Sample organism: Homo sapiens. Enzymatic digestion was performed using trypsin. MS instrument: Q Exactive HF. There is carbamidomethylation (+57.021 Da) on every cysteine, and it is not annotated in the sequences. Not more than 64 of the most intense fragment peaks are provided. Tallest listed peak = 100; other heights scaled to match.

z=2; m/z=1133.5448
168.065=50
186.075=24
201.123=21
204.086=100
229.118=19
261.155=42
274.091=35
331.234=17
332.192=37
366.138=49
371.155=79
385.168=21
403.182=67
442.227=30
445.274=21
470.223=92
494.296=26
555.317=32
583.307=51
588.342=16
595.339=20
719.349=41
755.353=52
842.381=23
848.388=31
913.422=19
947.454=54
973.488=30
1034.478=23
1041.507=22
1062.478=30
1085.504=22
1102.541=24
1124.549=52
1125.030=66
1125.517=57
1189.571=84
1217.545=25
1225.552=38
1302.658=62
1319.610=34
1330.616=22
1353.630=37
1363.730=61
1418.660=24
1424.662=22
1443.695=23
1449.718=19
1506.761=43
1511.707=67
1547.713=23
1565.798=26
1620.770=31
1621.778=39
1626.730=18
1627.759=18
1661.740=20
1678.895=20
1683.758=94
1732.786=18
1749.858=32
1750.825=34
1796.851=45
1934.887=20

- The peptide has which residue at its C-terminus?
  K (lysine).

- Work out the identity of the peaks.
  201.12 (int(VE-28)), 229.12 (int(VE)), 261.16 (y_2), 332.19 (y_3), 371.16 (b_4), 442.23 (a_5), 445.27 (y_4), 470.22 (b_5), 583.31 (b_6), 719.35 (y_6), 755.35 (b_8), 842.38 (b_9), 848.39 (y_7), 913.42 (b_10), 947.45 (y_8), 1034.48 (y_19(2+)), 1041.51 (b_11), 1062.48 (y_9), 1124.55 (precursor-18(2+)), 1125.03 (precursor-17(2+)), 1225.55 (y_10), 1319.61 (b_13), 1353.63 (y_11), 1418.66 (b_14), 1424.66 (y_12), 1511.71 (y_13), 1547.71 (b_15), 1626.73 (y_14), 1661.74 (b_16), 1683.76 (y_15), 1796.85 (y_16), 1934.89 (b_18)

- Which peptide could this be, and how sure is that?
  PTGDVIGDSAKYDVENCLANK (90%)

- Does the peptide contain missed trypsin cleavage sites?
  1, on the C-terminal side of K11.